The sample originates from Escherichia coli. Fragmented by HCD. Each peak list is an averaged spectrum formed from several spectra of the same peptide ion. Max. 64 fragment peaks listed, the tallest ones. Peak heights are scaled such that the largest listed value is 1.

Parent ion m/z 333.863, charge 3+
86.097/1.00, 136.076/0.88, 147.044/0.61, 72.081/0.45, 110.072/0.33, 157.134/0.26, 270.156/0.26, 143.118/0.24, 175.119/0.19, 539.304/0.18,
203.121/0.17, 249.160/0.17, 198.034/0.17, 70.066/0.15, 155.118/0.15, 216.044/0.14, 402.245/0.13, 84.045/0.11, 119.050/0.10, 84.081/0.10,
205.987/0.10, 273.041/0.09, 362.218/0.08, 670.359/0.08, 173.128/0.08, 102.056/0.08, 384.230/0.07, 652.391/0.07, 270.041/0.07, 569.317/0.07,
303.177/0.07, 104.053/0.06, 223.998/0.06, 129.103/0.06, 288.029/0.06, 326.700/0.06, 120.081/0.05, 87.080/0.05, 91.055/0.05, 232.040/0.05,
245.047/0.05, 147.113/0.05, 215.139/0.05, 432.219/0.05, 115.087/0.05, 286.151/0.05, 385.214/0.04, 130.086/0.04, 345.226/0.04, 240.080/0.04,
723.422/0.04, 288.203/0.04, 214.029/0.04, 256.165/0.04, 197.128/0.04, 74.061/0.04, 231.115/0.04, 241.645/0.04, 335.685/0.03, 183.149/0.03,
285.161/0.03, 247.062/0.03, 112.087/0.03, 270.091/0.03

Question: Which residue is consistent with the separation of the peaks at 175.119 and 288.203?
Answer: Gap of 113.084 observed, consistent with residue mass 113.084 for leucine or isoleucine (L/I).

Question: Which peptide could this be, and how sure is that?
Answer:
* YIALHNIR: near certain, 99%

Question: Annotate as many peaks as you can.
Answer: 175.12 = y1 | 288.20 = y2 | 402.25 = y3 | 539.30 = y4 | 270.16 = y4²⁺ | 652.39 = y5 | 326.70 = y5²⁺ | 723.42 = y6 | 362.22 = y6²⁺ | 384.23 = y3-H2O | 385.21 = y3-NH3 | 249.16 = a2 | 86.10 = Imm-L/I | 110.07 = Imm-H | 112.09 = Imm-R-NH3 | 136.08 = Imm-Y

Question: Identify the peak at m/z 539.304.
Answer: Peak at m/z 539.304, assigned y4: the last 4 residues (HNIR), charge 1+.

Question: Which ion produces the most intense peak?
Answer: At m/z 86.097 the ion is Imm-L/I, which denotes the immonium ion of leucine or isoleucine.

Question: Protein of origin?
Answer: L-threonine dehydratase biosynthetic IlvA (ilvA, P04968), residues 299 to 306.